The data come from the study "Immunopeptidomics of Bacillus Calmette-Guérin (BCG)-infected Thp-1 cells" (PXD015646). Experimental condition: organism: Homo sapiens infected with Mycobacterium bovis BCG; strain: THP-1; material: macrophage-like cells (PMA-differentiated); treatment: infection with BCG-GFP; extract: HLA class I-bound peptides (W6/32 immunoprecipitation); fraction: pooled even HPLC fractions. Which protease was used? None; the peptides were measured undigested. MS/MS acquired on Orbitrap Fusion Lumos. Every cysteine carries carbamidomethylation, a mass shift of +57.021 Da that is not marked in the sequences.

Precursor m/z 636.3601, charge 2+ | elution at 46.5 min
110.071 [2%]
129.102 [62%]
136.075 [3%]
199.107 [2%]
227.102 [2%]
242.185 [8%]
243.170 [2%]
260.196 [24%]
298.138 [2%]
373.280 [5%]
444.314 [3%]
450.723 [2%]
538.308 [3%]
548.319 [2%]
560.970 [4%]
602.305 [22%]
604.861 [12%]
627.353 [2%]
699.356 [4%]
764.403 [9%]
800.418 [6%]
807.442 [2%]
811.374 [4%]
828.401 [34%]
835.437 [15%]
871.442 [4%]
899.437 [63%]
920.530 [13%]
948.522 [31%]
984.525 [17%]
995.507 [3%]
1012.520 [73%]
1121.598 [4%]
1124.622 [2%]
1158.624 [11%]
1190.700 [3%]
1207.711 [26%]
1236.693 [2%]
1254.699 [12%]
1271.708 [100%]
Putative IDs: {"RLM(+15.99)ANPEALKI": "almost certain"}
PTMs: oxidation on M3
Elemental formula: C55H98N16O16S
Calculated monoisotopic mass: 1270.7067 Da
Bond coverage: 5 of 10
From protein: Guanylate-binding protein 1 (GBP1, P32455)
Measured neutral mass: 1270.706 Da
Stretches of unproven order: R1-N5, K10-I11
Assigned peaks: {"int PE-CO": 199.11, "int PE": 227.10, "y2-H2O": 242.19, "y2-NH3": 243.17, "y2": 260.20, "int PEA": 298.14, "y3": 373.28, "y4": 444.31, "b5-CH4SO": 538.31, "b5": 602.31, "p-H2O++": 627.35, "b6": 699.36, "b7-CH4SO": 764.40, "b7-NH3": 811.37, "b7": 828.40, "b8-CH4SO": 835.44, "a8": 871.44, "b8": 899.44, "b9-CH4SO": 948.52, "a9": 984.53, "b9": 1012.52, "p": 1271.71}